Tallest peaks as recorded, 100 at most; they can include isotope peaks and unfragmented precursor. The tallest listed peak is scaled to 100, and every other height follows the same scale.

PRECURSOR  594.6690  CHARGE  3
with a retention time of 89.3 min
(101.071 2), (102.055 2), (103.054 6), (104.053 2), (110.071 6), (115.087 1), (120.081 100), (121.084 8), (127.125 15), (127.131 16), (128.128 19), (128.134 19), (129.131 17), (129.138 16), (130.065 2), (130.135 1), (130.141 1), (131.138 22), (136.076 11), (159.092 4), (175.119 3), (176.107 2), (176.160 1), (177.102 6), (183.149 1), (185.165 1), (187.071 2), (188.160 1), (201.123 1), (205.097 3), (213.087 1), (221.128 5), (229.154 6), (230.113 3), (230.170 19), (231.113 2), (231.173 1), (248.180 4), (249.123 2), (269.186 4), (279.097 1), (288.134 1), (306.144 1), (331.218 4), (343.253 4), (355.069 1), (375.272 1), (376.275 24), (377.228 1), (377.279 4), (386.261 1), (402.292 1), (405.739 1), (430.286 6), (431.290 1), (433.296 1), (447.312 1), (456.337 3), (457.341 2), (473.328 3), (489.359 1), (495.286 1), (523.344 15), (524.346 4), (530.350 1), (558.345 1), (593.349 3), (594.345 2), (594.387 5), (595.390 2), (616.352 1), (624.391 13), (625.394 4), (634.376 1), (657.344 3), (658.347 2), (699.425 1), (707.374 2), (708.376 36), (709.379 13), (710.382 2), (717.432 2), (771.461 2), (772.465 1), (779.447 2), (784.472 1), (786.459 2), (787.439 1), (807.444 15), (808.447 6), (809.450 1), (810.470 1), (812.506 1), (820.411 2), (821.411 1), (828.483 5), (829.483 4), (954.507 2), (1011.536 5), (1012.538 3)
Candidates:
1. [TMT6plex]-TVYDVFGFTFK[TMT6plex] (confident, 99%)
Mods: a TMT 6/10/11-plex tag on the N-terminus and a TMT 6/10/11-plex tag on K11; Chemical formula: C82[13C]8H130N14[15N]2O21; Monoisotopic mass: 1780.9806 Da; Precursor error: +2.6 ppm; Explained intensity: 81%; Bonds covered: 9 of 10; Protein match: threonine--tRNA ligase (TARS1, A0A669CSZ0); Protein positions: 540-550; Observed mass: 1780.985 Da; Residues the ladder does not order: Y3-D4
Ion assignments: 120.081 is F immonium, 121.084 is F immonium isotope, 127.125 is tag reporter, 127.131 is tag reporter, 128.128 is tag reporter, 128.134 is tag reporter, 129.131 is tag reporter, 129.138 is tag reporter, 130.135 is tag reporter, 130.141 is tag reporter, 131.138 is tag reporter, 136.076 is Y immonium, 177.102 is int(FG-CO), 205.097 is int(FG), 221.128 is int(FT-CO), 230.170 is whole tag, 231.113 is int(FT-H2O), 231.173 is whole tag isotope, 249.123 is int(FT), 279.097 is int(YD), 288.134 is int(GFT-H2O), 306.144 is int(GFT), 331.218 is b1, 376.275 is y1, 377.228 is y4-H2O^2, 377.279 is y1 isotope, 402.292 is a2, 405.739 is y5-H2O^2, 430.286 is b2, 431.290 is b2 isotope, 523.344 is y2, 524.346 is y2 isotope, 624.391 is y3, 625.394 is y3 isotope, 708.376 is b4, 709.379 is b4 isotope, 710.382 is b4 2nd isotope, 771.461 is y4, 772.465 is y4 isotope, 779.447 is a5, 807.444 is b5, 808.447 is b5 isotope, 809.450 is b5 2nd isotope, 810.470 is y5-H2O, 828.483 is y5, 829.483 is y5 isotope, 954.507 is b6, 1011.536 is b7, 1012.538 is b7 isotope

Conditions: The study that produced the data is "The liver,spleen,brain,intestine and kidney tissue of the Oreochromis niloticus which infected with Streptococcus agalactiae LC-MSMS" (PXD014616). Sample: Oreochromis niloticus niloticus. Tissue lysis in urea/SDS, reduction, alkylation, trypsin digestion, TMT labelling, pooling, high-pH reversed-phase fractionation, then nanoLC C18 with Q Exactive MS/MS (m/z 350-1300). The sample: fraction: 10. Proteolytic enzyme: trypsin. Instrument: Q Exactive; fragmentation: HCD.